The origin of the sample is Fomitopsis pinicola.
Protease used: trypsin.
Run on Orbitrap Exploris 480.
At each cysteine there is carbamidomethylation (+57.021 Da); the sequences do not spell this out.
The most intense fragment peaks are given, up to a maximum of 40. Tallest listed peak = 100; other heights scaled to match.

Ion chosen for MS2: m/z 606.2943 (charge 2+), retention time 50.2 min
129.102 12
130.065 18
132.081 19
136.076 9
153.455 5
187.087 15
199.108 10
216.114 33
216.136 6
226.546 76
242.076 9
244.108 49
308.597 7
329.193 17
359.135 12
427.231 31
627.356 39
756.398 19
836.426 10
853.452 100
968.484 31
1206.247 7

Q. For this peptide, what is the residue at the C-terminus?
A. R, arginine.

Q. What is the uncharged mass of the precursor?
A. Multiplying (m/z − 1.00728) by 2 gives a neutral mass of 1210.574 Da.

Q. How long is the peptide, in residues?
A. 11 residues.

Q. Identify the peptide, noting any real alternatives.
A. GWDPEGQLGPR - 99%

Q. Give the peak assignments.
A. 853.452 y8 | 244.108 b2 | 627.356 y6 | 216.114 a2 | 427.231 y8++ | 968.484 y9 | 756.398 y7 | 329.193 y3 | 359.135 b3 | 836.426 y8-NH3

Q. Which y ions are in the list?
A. y3, y6, y7, y8 and y9.

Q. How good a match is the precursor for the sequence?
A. The error is +0.8 ppm relative to the theoretical m/z of 606.2938.

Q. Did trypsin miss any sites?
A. The peptide contains none.

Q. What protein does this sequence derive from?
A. 40S ribosomal protein S3 (DAEQUDRAFT_659328, A0A165UB57, Daedalea quercina), residues 191 to 201 (other genes whose proteins hold it: 1).